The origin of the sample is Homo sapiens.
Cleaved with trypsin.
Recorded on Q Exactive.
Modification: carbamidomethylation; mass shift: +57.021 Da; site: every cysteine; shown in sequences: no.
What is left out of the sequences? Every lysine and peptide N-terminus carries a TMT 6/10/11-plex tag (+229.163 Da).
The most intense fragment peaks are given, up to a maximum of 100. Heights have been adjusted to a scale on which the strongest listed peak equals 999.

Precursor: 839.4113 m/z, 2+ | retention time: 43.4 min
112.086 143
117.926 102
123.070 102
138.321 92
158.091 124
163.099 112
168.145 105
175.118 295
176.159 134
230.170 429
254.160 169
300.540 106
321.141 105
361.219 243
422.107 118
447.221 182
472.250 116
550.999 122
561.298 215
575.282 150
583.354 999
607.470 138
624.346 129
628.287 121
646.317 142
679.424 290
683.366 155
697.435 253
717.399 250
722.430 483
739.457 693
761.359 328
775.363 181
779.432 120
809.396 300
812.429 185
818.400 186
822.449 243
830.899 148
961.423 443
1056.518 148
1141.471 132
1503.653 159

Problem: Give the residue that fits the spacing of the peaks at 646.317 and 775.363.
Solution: With a residue mass of 129.043, glutamate (E) matches the gap of 129.046.

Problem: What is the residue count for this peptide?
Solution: 13 residues.

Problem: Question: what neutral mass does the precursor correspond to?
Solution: Neutral mass: 1676.808 Da; formula: (m/z − 1.00728) × 2.

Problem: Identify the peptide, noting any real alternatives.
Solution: GCQAEADRAEVSR 99%

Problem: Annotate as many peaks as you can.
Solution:
y1: 175.118
y3: 361.219
y5: 561.298
y6: 717.399
b2: 447.221
b3: 575.282
b4: 646.317
b5: 775.363
b7: 961.423
y1-NH3: 158.091
y4-H2O: 472.250
precursor-NH3²⁺: 830.899
immonium R-NH3: 112.086
whole tag: 230.170

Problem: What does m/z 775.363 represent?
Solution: For m/z 775.363, the assignment is b5: the first 5 residues (GCQAE), charge 1+.